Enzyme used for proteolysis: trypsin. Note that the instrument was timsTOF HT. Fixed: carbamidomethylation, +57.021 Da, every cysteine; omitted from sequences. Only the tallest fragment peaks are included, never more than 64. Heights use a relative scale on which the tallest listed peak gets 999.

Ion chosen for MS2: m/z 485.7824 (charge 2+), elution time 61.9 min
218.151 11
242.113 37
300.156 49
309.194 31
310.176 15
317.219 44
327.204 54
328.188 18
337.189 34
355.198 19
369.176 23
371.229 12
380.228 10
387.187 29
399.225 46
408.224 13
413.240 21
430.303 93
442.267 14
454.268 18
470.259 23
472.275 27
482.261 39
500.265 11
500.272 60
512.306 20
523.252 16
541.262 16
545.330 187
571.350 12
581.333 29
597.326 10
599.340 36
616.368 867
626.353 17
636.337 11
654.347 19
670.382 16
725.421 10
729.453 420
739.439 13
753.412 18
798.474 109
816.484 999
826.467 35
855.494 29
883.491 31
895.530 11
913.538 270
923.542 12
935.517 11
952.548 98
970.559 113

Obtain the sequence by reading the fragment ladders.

Precursor m/z 485.7824 at 2+ works out to 969.550 Da neutral mass.

In the y series, reading runs from the C-terminus and begins at water plus a proton (19.018):
y2 218.151: +199.133 = a gap that fits A + K (order open)
y3 317.219: +99.068 = V
y4 430.303: +113.084 = L/I
y5 545.330: +115.027 = D
y6 616.368: +71.038 = A
y7 729.453: +113.085 = L/I
y8 816.484: +87.031 = S
y9 913.538: +97.054 = P
From the last y ion to the whole peptide (MH+): 57.02 = G

Reading the b ions from the N-terminus, with a proton (1.007) as the start:
b? 242.113: +241.106 = an unread stretch
b? 355.198: +113.085 = L/I
b? 541.262: +186.064 = a gap that fits W, or A + D, or E + G (order open)
b? 654.347: +113.085 = L/I
b? 753.412: +99.065 = V
How far from the last b ion to MH+ minus water? 199.13 = a gap that fits A + K (order open)

What the steps support is GPSLADLV[199.133]; they leave the rest open. Read L as L or I.

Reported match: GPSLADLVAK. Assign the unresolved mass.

- AK: calculated 199.132, observed 199.133
The peptide's calculated mass is 969.549 Da.

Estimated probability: 99%
Explained peaks: 218.151 [y2]; 242.113 [b3]; 300.156 [internal-LAD]; 317.219 [y3]; 327.204 [a4]; 328.188 [internal-DLV]; 337.189 [b4-H2O]; 355.198 [b4]; 387.187 [internal-SLAD]; 399.225 [internal-ADLV]; 408.224 [b5-H2O]; 413.240 [internal-LADL]; 430.303 [y4]; 523.252 [b6-H2O]; 541.262 [b6]; 545.330 [y5]; 597.326 [internal-PSLADL]; 599.340 [y6-NH3]; 616.368 [y6]; 626.353 [a7]; 636.337 [b7-H2O]; 654.347 [b7]; 725.421 [a8]; 729.453 [y7]; 753.412 [b8]; 798.474 [y8-H2O]; 816.484 [y8]; 895.530 [y9-H2O]; 913.538 [y9]; 970.559 [parent]